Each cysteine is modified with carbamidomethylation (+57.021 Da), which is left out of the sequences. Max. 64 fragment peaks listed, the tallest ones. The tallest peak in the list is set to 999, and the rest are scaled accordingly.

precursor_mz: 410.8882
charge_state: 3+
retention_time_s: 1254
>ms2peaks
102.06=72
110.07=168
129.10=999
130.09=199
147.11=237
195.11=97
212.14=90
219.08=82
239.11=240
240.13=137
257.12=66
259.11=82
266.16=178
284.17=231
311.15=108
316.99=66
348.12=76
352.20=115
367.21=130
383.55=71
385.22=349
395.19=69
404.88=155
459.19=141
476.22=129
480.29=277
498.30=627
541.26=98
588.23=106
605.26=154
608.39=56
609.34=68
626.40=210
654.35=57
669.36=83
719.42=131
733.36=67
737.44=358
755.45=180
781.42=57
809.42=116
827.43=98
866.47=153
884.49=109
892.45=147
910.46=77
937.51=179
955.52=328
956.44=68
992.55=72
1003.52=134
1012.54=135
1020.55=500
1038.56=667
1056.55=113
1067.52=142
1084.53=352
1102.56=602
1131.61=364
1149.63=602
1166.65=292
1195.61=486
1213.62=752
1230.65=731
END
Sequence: KM(ox)AEEKLTHK
Estimated confidence: 0.99
Modifications: oxidation on M2
Elemental formula: C52H91N15O17S
Calculated monoisotopic mass: 1229.6438 Da
Share of listed intensity explained: 65%
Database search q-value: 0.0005
Protein: Stathmin (STMN1, P16949)
Species: Homo sapiens
Measured neutral mass: 1229.643 Da
Annotated peaks: 147.11 y1+ | 284.17 y2+ | 385.22 y3+ | 498.30 y4+ | 626.40 y5+ | 884.49 y7+ | 955.52 y8+ | 1102.56 y9+ | 476.22 b4+ | 605.26 b5+ | 733.36 b6+ | 129.10 y1-H2O+ | 130.09 y1-NH3+ | 266.16 y2-H2O+ | 367.21 y3-H2O+ | 480.29 y4-H2O+ | 608.39 y5-H2O+ | 737.44 y6-H2O+ | 866.47 y7-H2O+ | 937.51 y8-H2O+ | 1038.56 y9-CH4SO+ | 212.14 b2-CH4SO+ | 259.11 b2-NH3+ | 459.19 b4-NH3+ | 541.26 b5-CH4SO+ | 588.23 b5-NH3+ | 669.36 b6-CH4SO+ | 1020.55 b9-CH4SO+ | 1067.52 b9-NH3+ | 404.88 p-H2O+++ | 1230.65 p+ | 219.08 internal M(ox)A | 239.11 internal TH | 348.12 internal M(ox)AE | 352.20 internal LTH | 102.06 immonium E | 110.07 immonium H

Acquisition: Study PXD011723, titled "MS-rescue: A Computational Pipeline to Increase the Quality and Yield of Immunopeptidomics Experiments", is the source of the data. This one is from Homo sapiens. No enzymatic digestion preceded the measurement of these peptides. MS/MS acquired on Orbitrap Fusion Lumos.